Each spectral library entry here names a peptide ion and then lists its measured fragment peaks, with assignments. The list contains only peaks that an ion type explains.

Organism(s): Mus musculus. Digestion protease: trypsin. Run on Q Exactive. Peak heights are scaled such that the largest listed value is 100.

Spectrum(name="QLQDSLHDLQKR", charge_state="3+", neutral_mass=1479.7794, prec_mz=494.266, mz_array=[101.071, 110.071, 173.128, 175.119, 183.113, 201.123, 214.155, 224.139, 225.123, 398.724, 431.272, 460.215, 488.263, 498.782, 544.356, 556.296, 611.321, 611.813, 620.323, 659.382, 796.443], intensity_array=[41, 100, 38, 77, 19, 26, 32, 19, 24, 84, 23, 19, 72, 37, 44, 51, 24, 99, 18, 87, 51], annotation=["a1", "imm H", "int(SL-CO)", "y1", "int(SL-H2O)", "int(SL)", "a2", "b2-H2O", "b2-NH3", "y6²⁺", "y3", "b8-H2O²⁺", "prec-H2O³⁺", "y8²⁺", "y4", "y9²⁺", "y10-H2O²⁺", "y10-NH3²⁺", "y10²⁺", "y5", "y6"])
Confidence: 0.99

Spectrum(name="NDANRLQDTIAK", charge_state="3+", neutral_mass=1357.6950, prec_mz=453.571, mz_array=[101.071, 129.102, 130.086, 147.113, 200.139, 202.081, 218.149, 230.077, 432.280, 529.803, 547.309, 565.322], intensity_array=[11, 100, 39, 52, 17, 14, 48, 14, 15, 20, 15, 23], annotation=["imm Q", "y1-H2O", "y1-NH3", "y1", "y2-H2O", "a2", "y2", "b2", "y4", "y9²⁺", "y5", "y10²⁺"])
Confidence: 0.99